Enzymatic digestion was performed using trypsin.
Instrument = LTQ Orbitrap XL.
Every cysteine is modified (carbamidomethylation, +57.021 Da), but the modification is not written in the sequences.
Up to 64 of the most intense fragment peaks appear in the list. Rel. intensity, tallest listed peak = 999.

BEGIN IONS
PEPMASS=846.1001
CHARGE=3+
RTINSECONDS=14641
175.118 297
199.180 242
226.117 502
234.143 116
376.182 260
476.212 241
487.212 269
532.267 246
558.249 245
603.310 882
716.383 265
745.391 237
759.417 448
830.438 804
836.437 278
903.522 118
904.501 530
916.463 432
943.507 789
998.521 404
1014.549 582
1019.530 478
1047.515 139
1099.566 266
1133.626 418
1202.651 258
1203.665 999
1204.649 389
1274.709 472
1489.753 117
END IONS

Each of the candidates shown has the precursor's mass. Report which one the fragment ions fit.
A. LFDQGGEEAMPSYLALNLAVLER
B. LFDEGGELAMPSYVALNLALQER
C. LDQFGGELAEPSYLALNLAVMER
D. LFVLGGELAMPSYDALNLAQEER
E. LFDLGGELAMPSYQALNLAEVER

LFDLGGELAMPSYQALNLAEVER, labeled E. Matching b and y ions: 2 for A, 2 for B, 1 for C, 2 for D and 12 for E.

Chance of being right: 90%
Ion assignments:
m/z 603.310: b6
m/z 830.438: y7
m/z 943.507: y8
m/z 1014.549: y9
m/z 916.463: b9
m/z 175.118: y1
m/z 716.383: y6
m/z 376.182: b3
m/z 532.267: y4
m/z 476.212: int. PSYQ
m/z 745.391: y13^2
m/z 1047.515: b10
m/z 1489.753: y13